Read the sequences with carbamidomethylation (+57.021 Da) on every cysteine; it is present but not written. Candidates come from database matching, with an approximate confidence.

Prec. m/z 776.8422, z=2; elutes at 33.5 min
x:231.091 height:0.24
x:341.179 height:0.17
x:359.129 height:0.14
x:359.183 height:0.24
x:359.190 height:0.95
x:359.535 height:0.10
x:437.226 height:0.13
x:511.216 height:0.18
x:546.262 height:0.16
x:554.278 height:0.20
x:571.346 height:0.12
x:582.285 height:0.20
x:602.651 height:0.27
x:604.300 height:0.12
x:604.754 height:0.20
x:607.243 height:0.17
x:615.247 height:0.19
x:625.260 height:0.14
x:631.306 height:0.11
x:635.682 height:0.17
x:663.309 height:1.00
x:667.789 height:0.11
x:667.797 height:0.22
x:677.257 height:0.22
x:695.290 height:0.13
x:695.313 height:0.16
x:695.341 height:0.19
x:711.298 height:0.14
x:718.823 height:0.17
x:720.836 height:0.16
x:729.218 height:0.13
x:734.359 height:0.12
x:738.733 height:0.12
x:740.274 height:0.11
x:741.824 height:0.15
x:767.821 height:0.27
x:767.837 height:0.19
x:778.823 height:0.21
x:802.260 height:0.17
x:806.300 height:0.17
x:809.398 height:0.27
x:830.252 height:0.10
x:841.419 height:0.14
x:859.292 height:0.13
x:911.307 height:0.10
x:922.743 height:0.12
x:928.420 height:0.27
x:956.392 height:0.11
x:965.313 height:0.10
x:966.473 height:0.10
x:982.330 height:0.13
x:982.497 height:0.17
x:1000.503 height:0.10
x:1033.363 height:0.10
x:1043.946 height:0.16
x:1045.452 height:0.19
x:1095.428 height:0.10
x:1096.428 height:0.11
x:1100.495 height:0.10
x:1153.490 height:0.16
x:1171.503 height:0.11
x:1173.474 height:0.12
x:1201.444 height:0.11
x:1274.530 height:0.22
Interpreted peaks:
359.19  y3 +PDK
571.35  y5 +IV
928.42  y7 +NY[Phospho]
1171.50  y9 +EN
667.79  y10(2+) +Y
511.22  b4
625.26  b5 +N
982.33  b7 +NY[Phospho]
1095.43  b8 +I
341.18  y3-H2O
1153.49  y9-H2O
607.24  b5-H2O
965.31  b7-NH3
1274.53  b10-NH3
767.84  parent-H2O(2+)
1096.43  b8+i
Best candidate: AFYENNY[Phospho]IVPDK
Confidence: 99%
Mods: phosphorylation on Y7
Calculated monoisotopic mass: 1551.6647 Da
Precursor error: +3.3 ppm
Intensity explained: 28%
Bonds covered: 7 of 11
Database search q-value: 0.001
Source protein: DNA polymerase alpha catalytic subunit (POLA1, P09884)
Residues: 795-806
Protein's organism: Homo sapiens
Observed mass: 1551.670 Da
Residues the ladder does not order: A1-F2, N6-Y7, P10-K12

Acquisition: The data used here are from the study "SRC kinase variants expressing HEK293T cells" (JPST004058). This sample is of Homo sapiens origin. Sample conditions: strain: HEK293T; material: cell lysate; extract: TiO2 phosphopeptide enrichment. enzyme=trypsin.